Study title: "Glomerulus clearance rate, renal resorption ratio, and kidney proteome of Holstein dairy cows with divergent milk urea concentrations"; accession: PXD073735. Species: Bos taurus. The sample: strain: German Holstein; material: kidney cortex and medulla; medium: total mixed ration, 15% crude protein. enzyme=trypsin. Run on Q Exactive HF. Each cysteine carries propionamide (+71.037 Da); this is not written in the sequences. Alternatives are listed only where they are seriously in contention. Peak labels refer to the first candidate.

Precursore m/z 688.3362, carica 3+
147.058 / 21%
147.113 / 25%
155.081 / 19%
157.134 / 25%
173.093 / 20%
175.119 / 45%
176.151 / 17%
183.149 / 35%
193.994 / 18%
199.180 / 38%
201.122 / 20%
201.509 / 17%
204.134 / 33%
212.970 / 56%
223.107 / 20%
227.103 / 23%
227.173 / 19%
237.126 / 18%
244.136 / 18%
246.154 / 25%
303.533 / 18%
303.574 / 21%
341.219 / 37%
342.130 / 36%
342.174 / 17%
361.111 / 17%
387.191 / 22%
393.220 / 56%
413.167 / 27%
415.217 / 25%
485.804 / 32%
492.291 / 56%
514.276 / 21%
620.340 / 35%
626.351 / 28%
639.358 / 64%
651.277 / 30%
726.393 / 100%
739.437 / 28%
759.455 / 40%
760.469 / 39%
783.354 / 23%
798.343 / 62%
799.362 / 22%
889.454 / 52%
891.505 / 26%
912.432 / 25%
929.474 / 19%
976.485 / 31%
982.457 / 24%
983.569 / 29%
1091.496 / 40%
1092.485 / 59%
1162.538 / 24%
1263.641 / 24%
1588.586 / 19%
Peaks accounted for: [(175.119, "y1"), (199.180, "a2"), (227.173, "b2"), (246.154, "y2"), (341.219, "b3"), (393.220, "y3"), (492.291, "y4"), (626.351, "b6"), (639.358, "y5"), (726.393, "y6"), (889.454, "y7"), (976.485, "y8"), (1091.496, "y9"), (1162.538, "y10")]
Peptide: LLNLDGTCADSYSFVFAR (prob. 0.99)
Modified residues: only the fixed ones | Elemental formula: C92H139N23O29S | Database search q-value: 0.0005 | Protein: Retinol-binding protein 4 (RBP4, P18902) | Protein positions: 122-139 | Species: Bos taurus